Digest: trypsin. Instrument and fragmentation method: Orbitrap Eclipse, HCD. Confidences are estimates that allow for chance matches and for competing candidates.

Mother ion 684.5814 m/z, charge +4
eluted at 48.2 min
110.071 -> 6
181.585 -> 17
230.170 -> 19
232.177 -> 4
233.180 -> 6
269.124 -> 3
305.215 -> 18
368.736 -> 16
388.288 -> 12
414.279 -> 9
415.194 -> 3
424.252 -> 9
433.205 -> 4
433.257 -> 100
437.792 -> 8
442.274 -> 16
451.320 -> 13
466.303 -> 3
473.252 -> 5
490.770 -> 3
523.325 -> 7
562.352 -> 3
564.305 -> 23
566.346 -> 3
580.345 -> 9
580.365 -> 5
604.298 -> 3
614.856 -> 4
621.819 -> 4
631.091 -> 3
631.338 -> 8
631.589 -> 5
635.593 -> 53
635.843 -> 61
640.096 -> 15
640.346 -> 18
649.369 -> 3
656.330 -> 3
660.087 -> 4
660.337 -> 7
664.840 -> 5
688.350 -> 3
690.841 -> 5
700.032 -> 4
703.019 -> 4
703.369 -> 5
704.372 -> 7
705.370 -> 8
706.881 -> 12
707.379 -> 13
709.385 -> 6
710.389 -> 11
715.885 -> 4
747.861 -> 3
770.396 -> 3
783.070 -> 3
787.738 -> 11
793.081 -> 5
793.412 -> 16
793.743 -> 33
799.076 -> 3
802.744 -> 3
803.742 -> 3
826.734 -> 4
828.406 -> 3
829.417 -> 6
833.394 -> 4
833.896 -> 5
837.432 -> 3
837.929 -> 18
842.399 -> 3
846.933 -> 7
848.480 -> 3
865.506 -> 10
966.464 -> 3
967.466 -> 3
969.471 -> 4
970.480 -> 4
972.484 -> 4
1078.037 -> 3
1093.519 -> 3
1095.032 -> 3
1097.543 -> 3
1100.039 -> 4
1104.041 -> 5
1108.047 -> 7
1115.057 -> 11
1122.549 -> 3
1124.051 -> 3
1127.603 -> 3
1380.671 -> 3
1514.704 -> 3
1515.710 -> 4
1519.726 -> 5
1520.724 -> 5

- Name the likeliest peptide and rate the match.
  [TMTpro]-HK[TMTpro]GNNS[Phospho]S[Phospho]DFDEREK[TMTpro] (confidence 0.99)

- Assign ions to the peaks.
  y1 at 451.320 | y2 at 580.365 | y3++ at 368.736 | y4 at 865.506 | y4++ at 433.257 | y5++ at 490.770 | y6 at 1127.603 | y6++ at 564.305 | y7++ at 621.819 | b1 at 442.274 | b2++ at 437.792 | b3++ at 466.303 | b4++ at 523.325 | b5++ at 580.345 | y2-H2O at 562.352 | y4-NH3 at 848.480 | y4-H2O++ at 424.252 | y8-H3PO4++ at 656.330 | b6-H3PO4++ at 614.856 | a1 at 414.279 | prec-H3PO4++++ at 660.087 | internal ERE at 415.194 | Imm-H at 110.071 | intact tag at 305.215 | prec-H3PO4++++ isotope at 660.337

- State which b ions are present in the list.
  b1, b2, b3, b4 and b5.

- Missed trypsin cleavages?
  2 (after K2 and R12).